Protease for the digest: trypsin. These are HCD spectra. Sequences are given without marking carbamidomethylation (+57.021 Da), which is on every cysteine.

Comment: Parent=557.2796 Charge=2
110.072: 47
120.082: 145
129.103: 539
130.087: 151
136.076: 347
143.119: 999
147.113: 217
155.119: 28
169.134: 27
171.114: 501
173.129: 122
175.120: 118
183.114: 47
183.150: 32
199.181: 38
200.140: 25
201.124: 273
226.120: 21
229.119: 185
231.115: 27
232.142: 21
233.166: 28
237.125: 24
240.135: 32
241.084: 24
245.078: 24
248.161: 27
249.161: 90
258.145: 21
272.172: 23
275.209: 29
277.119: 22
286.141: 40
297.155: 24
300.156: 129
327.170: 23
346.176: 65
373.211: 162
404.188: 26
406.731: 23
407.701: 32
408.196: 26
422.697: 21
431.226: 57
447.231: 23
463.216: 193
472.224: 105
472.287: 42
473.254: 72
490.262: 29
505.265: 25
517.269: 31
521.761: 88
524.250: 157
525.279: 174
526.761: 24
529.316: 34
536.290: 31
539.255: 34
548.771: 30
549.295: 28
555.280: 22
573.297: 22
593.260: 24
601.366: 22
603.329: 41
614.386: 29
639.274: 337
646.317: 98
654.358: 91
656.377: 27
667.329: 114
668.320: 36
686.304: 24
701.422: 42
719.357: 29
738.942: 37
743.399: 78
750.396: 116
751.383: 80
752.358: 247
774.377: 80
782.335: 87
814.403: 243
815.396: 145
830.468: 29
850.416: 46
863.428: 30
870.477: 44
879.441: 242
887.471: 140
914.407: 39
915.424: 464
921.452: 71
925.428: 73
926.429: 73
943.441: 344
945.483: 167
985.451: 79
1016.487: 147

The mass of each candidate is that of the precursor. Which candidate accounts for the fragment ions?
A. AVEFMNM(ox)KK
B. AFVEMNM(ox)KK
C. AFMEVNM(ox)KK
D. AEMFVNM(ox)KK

Best fit: A
b and y ions that find a matching peak: 12 for A, 6 for B, 4 for C and 4 for D.

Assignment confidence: 0.85
Not ruled out: AVEFM(ox)NMKK [0.10]
Matched peaks (first sequence): 143.119 a2 | 129.103 y1-H2O | 171.114 b2 | 943.441 y7 | 814.403 y6 | 879.441 y7-CH4SO | 147.113 y1 | 463.216 y7-H2O²⁺ | 525.279 precursor-CH4SO²⁺ | 130.087 y1-NH3 | 120.082 imm F | 300.156 b3 | 750.396 y6-CH4SO | 667.329 y5 | 472.224 y7²⁺ | 521.761 y8²⁺ | 926.429 y7-H2O+i | 925.428 y7-H2O | 472.287 y4-CH4SO | 603.329 y5-CH4SO | 407.701 y6²⁺ | 536.290 y4 | 275.209 y2 | 447.231 b4